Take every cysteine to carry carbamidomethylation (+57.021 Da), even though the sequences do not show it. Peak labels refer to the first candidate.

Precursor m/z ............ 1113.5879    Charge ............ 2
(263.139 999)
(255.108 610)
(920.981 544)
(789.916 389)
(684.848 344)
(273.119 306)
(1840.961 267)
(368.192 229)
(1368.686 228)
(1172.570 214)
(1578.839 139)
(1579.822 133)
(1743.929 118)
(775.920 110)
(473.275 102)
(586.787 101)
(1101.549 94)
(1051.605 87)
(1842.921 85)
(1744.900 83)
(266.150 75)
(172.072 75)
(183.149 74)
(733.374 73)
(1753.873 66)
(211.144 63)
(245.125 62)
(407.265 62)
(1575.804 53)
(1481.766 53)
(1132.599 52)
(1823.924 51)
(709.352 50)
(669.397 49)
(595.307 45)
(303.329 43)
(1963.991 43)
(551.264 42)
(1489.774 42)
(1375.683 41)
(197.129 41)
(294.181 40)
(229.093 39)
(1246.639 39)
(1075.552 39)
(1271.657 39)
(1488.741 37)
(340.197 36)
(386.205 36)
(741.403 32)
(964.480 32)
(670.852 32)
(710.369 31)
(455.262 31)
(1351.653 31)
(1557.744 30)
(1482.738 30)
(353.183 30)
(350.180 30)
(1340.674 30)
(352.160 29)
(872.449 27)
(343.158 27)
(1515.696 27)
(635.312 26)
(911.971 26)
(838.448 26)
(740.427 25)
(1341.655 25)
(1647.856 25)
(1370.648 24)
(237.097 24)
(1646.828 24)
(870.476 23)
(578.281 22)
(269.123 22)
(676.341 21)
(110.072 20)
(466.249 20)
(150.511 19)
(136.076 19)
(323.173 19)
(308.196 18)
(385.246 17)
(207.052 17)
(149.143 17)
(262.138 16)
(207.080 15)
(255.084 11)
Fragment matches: {"y2 +PF": 263.139, "y4 +PI": 473.275, "y6 +PV": 669.397, "y7 +A": 740.427, "y11": 1132.599, "y12 +N": 1246.639, "y13 +E": 1375.683, "y15 +SL": 1575.804, "y16 +A": 1646.828, "y17 +P": 1743.929, "y17^2": 872.449, "y18 +P": 1840.961, "y18^2": 920.981, "b2 +NG": 172.072, "b3 +T": 273.119, "b4 +L": 386.205, "b16": 1557.744, "b18 +PV": 1753.873, "b20 +PI": 1963.991, "y4-H2O": 455.262, "y18-NH3": 1823.924, "y18-H2O^2": 911.971, "b3-H2O": 255.108, "b4-H2O": 368.192, "a3": 245.125, "int(LP-CO)": 183.149, "int(LP)": 211.144, "int(PPA)": 266.150, "int(NGP)": 269.123, "int(PVP)": 294.181, "int(LPP)": 308.196, "int(PVPI)": 407.265, "int(PPASLE)": 595.307, "Imm-H": 110.072}
Sequence: NGTLPPASLENGPTHAPVPIPF
Estimated probability: 0.99
PTMs: none; Molecular formula: C102H156N26O30; Calculated monoisotopic mass: 2225.1481 Da; Cleavages seen: 13 of 21; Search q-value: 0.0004; Observed mass: 2225.161 Da; Order not fixed by the main ion series: N1-G2, S8-L9, G12-H15, P17-V18, P19-I20, P21-F22

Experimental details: The sample was digested using trypsin. Fragmentation used: HCD.